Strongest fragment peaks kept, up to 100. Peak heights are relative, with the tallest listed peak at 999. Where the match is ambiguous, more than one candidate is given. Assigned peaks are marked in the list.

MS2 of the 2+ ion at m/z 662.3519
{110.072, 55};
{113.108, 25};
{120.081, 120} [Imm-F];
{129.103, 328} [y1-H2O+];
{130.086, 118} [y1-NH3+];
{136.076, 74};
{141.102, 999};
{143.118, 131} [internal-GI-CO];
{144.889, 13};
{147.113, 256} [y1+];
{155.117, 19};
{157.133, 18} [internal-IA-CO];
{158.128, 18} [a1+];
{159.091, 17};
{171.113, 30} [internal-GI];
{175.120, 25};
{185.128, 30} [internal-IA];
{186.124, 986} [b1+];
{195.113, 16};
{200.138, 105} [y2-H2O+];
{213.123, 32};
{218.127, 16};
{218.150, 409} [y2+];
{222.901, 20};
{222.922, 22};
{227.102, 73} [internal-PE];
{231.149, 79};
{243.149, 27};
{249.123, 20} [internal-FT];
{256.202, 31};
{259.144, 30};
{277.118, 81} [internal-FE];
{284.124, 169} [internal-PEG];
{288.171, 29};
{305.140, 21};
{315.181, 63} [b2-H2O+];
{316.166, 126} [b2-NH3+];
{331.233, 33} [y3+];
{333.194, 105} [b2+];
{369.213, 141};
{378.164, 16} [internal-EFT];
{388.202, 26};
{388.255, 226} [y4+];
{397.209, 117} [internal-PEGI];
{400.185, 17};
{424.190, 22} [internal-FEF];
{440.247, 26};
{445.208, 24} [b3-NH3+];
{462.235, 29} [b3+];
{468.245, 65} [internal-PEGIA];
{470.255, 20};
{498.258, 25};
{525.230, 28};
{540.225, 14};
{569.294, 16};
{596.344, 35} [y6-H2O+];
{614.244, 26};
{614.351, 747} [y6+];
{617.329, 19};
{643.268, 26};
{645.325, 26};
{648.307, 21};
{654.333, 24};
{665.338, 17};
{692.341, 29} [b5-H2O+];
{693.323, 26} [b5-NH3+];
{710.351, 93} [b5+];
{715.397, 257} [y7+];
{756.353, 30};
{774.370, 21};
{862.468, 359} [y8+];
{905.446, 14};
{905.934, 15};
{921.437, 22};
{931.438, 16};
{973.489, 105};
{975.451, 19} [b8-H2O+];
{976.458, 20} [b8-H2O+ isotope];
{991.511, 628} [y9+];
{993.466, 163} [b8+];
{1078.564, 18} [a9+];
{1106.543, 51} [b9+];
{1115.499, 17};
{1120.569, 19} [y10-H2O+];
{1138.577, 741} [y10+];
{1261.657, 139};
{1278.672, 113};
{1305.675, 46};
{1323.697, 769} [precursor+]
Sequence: [Carbamidomethyl]-KFEFTPEGIAK
Est. probability: 75%
Other contenders: K[Carbamidomethyl]FEFTPEGIAK - 15%
Source protein: Transketolase (BJF96_g2608, A0A2J8FS45); Location: 648-658

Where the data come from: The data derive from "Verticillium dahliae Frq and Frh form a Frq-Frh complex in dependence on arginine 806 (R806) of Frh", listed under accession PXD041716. This sample is of Verticillium dahliae JR2 origin. Sample details: strain: JR2; material: mycelium; medium: simulated xylem medium; time: 2 days; extract: GFP pull-down eluate. The enzyme used for digestion was trypsin. The measurements were made on Q Exactive HF. Where isotope peaks gave a fragment's charge, it was converted to its singly charged m/z.